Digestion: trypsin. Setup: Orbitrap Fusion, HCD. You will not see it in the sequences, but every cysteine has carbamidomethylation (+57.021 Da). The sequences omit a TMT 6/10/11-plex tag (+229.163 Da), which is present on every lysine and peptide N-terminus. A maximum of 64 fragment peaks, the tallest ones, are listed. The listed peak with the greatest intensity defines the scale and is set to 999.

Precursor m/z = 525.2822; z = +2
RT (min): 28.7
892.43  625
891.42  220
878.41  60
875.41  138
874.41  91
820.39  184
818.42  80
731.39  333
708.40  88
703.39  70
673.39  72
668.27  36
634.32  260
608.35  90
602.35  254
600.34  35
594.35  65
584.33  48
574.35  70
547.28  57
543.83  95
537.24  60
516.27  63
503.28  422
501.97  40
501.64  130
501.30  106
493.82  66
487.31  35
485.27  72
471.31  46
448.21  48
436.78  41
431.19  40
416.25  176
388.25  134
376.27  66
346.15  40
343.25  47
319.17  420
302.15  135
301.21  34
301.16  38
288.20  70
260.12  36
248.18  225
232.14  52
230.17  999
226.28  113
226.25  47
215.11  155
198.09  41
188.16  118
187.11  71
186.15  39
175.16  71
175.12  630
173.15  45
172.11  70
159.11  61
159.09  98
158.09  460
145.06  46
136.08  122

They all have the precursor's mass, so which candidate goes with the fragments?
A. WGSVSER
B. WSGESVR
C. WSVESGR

WSVESGR, labeled C.

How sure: 0.99
Annotation:
230.17  cleaved tag
175.12  y1
158.09  y1-NH3
503.28  b2
319.17  y3
731.39  b4
634.32  y6
602.35  b3
416.25  b1
215.11  y2-NH3
302.15  y3-NH3
388.25  a1
159.09  immonium W
818.42  b5
485.27  b2-H2O
187.11  internal SV
703.39  a4
574.35  a3
516.27  precursor-H2O^2
159.11  internal SV-CO
547.28  y5
232.14  y2
448.21  y4
145.06  internal SG
431.19  y4-NH3
301.16  y3-H2O